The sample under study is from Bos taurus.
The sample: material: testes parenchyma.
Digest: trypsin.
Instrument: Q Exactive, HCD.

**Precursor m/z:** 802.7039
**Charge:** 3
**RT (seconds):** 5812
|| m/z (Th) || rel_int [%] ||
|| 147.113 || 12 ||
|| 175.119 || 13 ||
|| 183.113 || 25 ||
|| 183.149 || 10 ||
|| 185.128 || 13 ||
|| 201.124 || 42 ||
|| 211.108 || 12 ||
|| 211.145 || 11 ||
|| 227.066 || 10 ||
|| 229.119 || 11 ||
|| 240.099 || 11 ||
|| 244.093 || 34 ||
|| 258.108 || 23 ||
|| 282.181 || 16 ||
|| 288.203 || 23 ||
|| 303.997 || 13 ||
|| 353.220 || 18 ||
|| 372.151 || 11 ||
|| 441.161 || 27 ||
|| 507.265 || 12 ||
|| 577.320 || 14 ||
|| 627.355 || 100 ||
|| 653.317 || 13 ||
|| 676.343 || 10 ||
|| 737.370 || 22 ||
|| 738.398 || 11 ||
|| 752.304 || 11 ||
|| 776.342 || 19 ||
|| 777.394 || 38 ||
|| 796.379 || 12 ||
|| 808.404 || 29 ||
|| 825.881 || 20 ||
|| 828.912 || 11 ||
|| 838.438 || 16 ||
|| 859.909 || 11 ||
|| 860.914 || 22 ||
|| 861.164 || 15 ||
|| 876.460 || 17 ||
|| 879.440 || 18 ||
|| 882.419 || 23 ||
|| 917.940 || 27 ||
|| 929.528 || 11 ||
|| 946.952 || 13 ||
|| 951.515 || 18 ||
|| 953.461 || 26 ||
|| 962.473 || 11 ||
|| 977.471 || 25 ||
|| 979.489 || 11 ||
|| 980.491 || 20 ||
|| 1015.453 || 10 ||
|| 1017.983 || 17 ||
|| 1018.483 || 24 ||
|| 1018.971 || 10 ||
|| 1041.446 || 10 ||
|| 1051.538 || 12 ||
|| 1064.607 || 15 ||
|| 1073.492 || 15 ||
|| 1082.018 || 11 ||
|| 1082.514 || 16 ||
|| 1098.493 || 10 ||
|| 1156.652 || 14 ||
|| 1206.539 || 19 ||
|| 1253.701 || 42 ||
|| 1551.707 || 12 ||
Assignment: unassigned